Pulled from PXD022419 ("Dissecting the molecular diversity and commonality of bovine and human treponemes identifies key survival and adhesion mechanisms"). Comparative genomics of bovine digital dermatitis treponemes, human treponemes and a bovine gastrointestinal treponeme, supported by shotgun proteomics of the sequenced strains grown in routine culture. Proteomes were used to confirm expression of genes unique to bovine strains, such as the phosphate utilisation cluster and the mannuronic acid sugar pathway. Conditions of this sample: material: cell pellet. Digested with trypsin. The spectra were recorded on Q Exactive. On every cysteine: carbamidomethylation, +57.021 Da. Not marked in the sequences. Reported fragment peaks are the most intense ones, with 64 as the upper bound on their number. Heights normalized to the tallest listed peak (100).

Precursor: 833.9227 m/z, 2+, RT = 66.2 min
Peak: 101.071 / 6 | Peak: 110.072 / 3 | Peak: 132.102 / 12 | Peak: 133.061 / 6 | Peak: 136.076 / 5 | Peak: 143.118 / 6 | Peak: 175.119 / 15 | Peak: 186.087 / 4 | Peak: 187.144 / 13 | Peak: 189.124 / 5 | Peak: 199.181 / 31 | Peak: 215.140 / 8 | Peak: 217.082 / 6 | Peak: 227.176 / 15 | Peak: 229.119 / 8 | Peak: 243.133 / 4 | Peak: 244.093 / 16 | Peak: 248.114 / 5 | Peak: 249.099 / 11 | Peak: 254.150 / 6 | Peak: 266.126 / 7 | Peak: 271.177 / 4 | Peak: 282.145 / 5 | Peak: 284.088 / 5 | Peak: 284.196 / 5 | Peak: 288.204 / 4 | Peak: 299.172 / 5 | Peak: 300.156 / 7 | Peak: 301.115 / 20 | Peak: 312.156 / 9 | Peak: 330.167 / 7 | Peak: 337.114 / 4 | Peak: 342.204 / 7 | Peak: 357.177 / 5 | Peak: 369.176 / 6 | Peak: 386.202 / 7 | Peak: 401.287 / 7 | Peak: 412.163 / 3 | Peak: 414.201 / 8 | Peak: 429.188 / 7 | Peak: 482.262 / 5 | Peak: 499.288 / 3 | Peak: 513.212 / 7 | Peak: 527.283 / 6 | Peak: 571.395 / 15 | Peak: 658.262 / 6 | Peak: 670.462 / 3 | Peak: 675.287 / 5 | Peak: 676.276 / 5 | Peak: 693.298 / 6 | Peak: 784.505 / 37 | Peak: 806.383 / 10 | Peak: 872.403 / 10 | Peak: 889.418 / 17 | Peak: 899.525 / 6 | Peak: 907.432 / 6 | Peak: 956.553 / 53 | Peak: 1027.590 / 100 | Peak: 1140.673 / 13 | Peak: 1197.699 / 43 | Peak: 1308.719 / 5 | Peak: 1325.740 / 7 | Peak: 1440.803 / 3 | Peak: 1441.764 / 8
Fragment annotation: 132.102 [y1 +I] | 189.124 [y2 +G] | 266.126 [b2 +QH] | 429.188 [b3 +Y] | 693.298 [b5 +TY] | 806.383 [b6 +L] | 907.432 [b7 +T] | 300.156 [y3-H2O] | 248.114 [b2-H2O] | 249.099 [b2-NH3] | 412.163 [b3-NH3] | 513.212 [b4-NH3] | 675.287 [b5-H2O] | 676.276 [b5-NH3] | 889.418 [b7-H2O] | 101.071 [a1] | 110.072 [immonium H] | 136.076 [immonium Y]
Suggested sequence: QHYTYLTIDTIEGI
How sure: secure, 99%
Alternative assignments: n/a
Error: +3.5 ppm
Explained intensity: 18%
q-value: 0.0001
From protein: Large ribosomal subunit protein bL21 (rplU, A0A0B7GVC2)
Observed mass: 1665.831 Da
Order not shown by the fragments: Q1-H2, T4-Y5, I8-E12
Probable co-eluting peptide: LLDQGIAGDNVGLLLR [z=2] - 175.119 [y1] | 227.176 [b2] | 288.204 [y2] | 342.204 [b3] | 401.287 [y3] | 527.283 [b5] | 571.395 [y5] | 670.462 [y6] | 784.505 [y7] | 956.553 [y9] | 1027.590 [y10] | 1140.673 [y11] | 1197.699 [y12]